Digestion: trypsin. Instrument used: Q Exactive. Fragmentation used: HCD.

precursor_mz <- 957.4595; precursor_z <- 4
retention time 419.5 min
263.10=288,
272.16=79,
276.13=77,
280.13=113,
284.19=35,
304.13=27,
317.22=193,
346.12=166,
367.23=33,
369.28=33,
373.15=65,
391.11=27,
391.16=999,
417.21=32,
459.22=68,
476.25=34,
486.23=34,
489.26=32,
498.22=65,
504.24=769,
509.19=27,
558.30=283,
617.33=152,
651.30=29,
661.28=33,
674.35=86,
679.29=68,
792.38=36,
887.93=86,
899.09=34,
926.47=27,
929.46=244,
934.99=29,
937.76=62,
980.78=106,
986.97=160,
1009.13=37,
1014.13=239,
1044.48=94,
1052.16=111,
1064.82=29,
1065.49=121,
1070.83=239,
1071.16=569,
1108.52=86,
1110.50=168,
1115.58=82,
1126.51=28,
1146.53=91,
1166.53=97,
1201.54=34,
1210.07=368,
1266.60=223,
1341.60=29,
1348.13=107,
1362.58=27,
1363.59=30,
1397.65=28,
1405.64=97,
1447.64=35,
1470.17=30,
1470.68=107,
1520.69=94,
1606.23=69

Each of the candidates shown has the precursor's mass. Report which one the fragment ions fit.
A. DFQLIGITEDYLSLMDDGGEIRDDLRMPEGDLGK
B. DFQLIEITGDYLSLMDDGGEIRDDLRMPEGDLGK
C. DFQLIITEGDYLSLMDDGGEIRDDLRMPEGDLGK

Best fit: A

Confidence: 99%
Annotation: b2 = 263.10, int. GIT = 272.16, int. FQ = 276.13, int. LIG = 284.19, y3 = 317.22, int. TED = 346.12, b3-H2O = 373.15, b3 = 391.16, a4 = 476.25, b4-H2O = 486.23, y5 = 489.26, b4 = 504.24, int. TEDY = 509.19, y10++ = 558.30, b5 = 617.33, b6 = 674.35, y24+++ = 899.09, y17++ = 929.46, y18++ = 986.97, y27+++ = 1014.13, y19++ = 1044.48, y29+++ = 1070.83, y29+++ iso1 = 1071.16, y30+++ = 1108.52, y10 = 1115.58, y21++ = 1166.53, y22-NH3++ = 1201.54, y22++ = 1210.07, y23++ = 1266.60, y24++ = 1348.13, y25++ = 1405.64, y26++ = 1470.17, y27++ = 1520.69